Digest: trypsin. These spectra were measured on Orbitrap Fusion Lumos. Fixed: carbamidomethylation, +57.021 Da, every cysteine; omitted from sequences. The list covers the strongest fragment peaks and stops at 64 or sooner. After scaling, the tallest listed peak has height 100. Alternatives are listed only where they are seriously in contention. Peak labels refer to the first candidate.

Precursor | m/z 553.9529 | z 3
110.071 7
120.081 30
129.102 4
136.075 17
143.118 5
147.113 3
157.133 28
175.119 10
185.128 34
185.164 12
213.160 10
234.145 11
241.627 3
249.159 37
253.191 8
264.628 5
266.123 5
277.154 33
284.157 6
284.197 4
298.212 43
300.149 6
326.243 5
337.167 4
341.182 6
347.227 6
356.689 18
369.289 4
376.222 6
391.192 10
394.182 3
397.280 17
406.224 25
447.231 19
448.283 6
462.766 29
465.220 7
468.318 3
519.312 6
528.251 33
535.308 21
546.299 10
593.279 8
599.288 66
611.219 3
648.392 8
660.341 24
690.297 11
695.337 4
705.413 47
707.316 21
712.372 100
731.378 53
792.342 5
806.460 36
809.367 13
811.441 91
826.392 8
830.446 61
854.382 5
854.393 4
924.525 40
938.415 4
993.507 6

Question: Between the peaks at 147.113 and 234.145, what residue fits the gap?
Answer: Difference 87.032, in line with serine (S) (residue mass 87.032).

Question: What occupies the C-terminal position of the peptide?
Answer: Lysine, written K.

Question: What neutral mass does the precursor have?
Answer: 1658.837 Da. Working: subtract the proton mass 1.00728 from the m/z, then multiply by 3.

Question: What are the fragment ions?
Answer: 110.07 -> imm H | 120.08 -> imm F | 129.10 -> y1-18 | 147.11 -> y1 | 234.15 -> y2 | 347.23 -> y3 | 465.22 -> b4 | 535.31 -> y5 | 593.28 -> b5 | 648.39 -> y6 | 690.30 -> b6-17 | 705.41 -> y7 | 707.32 -> b6 | 806.46 -> y8 | 826.39 -> a7 | 854.39 -> b7 | 938.42 -> b8-17

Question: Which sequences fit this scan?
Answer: AQHQQNFTGLSTLSK - confident